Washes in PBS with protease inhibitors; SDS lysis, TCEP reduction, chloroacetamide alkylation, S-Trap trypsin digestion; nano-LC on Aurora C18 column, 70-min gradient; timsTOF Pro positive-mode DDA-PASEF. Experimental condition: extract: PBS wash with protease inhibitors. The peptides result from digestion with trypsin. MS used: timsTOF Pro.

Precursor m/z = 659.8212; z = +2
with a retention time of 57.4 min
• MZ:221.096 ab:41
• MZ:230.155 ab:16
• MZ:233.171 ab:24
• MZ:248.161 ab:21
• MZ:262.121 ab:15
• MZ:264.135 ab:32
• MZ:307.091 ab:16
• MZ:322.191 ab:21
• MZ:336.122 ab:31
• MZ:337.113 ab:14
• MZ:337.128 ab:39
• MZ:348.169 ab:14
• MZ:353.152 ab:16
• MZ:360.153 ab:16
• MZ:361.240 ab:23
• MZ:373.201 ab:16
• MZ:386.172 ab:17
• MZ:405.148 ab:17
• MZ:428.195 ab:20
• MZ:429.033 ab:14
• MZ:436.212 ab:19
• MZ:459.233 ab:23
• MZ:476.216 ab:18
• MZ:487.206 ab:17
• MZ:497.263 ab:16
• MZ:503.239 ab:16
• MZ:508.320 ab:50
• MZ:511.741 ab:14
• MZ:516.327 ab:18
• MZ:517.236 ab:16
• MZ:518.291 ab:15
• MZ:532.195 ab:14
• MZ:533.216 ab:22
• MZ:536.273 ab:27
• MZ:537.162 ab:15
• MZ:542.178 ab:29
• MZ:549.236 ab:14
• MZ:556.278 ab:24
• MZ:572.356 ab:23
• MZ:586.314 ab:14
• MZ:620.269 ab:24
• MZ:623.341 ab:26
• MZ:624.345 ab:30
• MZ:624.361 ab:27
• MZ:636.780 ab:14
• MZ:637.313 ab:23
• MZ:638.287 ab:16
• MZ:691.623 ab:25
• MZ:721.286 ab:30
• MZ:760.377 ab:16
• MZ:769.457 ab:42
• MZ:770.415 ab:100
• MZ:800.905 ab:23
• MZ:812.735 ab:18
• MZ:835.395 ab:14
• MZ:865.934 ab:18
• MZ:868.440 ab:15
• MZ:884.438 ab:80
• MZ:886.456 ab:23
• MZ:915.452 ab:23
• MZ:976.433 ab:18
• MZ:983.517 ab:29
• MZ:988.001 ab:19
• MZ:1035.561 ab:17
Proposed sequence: GYDVNFDFLTK
Chance of being right: 99%
Alternatives: none found
Elemental formula: C62H87N13O19 | Theoretical neutral mass: 1317.6241 Da | Mass error: +2.8 ppm | Bond coverage: 8 of 10 | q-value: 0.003 | Precursor neutral mass: 1317.628 Da | Termini: one end was not made by the enzyme | Order not fixed by the main ion series: G1-Y2, T10-K11
Matched peaks:
248.161  y2
361.240  y3
508.320  y4
623.341  y5
770.415  y6
884.438  y7
983.517  y8
221.096  b2
336.122  b3
549.236  b5
532.195  b5-NH3
476.216  int(DVNF)